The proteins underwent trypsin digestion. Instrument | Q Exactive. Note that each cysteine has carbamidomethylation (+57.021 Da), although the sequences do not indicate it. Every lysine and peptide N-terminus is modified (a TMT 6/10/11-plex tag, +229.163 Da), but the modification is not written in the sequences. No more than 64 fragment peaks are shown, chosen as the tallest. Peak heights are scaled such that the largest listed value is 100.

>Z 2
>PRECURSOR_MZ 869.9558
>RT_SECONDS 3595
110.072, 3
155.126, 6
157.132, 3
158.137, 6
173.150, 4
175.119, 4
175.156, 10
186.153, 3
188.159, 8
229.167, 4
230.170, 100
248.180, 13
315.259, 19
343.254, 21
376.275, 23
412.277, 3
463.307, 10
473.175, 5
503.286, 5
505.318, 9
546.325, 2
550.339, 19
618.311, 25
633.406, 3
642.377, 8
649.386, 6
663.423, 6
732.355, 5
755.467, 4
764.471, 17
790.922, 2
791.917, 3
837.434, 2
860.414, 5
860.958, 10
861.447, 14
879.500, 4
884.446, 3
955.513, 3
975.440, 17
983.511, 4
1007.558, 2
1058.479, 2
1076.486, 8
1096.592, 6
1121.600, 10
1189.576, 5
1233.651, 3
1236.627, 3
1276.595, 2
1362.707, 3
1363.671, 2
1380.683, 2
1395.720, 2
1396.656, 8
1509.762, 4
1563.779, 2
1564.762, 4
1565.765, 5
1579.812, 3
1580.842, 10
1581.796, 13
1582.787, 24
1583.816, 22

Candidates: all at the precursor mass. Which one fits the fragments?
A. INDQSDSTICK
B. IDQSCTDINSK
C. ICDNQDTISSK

Answer: C
How many b and y ions match? 4 for A, 5 for B and 19 for C.

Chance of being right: 99%
Interpreted peaks: 230.170 is cleaved tag, 618.311 is b3, 376.275 is y1, 343.254 is b1, 315.259 is a1, 550.339 is y3, 975.440 is b6, 764.471 is y5, 861.447 is prec-NH3++, 463.307 is y2, 860.958 is prec-H2O++, 1121.600 is y8, 1396.656 is y10, 1076.486 is b7, 663.423 is y4, 1189.576 is b8, 860.414 is b5, 732.355 is b4, 503.286 is b2, 879.500 is y6, 1236.627 is y9, 1276.595 is b9, 1058.479 is b7-H2O, 1007.558 is y7